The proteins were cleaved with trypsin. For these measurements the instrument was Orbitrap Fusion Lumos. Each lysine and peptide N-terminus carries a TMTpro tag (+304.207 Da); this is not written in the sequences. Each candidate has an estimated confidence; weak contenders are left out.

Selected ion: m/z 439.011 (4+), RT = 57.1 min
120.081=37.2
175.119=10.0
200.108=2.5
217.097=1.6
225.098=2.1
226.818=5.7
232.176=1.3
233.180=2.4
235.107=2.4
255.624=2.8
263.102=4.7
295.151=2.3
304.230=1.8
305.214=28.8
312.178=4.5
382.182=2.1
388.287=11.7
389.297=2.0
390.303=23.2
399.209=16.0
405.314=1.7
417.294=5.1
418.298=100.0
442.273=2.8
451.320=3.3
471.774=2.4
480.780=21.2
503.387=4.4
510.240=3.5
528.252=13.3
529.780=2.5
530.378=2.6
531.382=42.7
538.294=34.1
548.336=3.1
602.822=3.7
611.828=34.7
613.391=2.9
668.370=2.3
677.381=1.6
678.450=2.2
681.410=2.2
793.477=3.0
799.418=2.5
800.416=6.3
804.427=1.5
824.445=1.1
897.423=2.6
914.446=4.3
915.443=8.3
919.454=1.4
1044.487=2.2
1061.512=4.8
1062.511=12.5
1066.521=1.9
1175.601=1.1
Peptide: LIFDKESHR
Probability: 0.99
Calculated mass: 1752.0179 Da | Precursor neutral mass: 1752.015 Da
Fragment annotation: 418.298: b1 | 531.382: b2 | 120.081: F immonium | 611.828: y7 2+ | 538.294: y6 2+ | 305.214: intact tag | 390.303: a1 | 480.780: y5 2+ | 399.209: y3 | 528.252: y4 | 175.119: y1 | 263.102: FD internal | 312.178: y2 | 503.387: a2 | 602.822: y7-H2O 2+ | 510.240: y4-H2O | 548.336: DK internal | 793.477: b4 | 613.391: b5 2+ | 255.624: y4-H2O 2+ | 529.780: y6-NH3 2+ | 200.108: y3 2+ | 471.774: y5-H2O 2+ | 235.107: FD-CO internal | 668.370: y8 2+ | 295.151: y2-NH3 | 678.450: b3 | 225.098: SH internal | 382.182: y3-NH3 | 677.381: DKE internal | 824.445: FDKE internal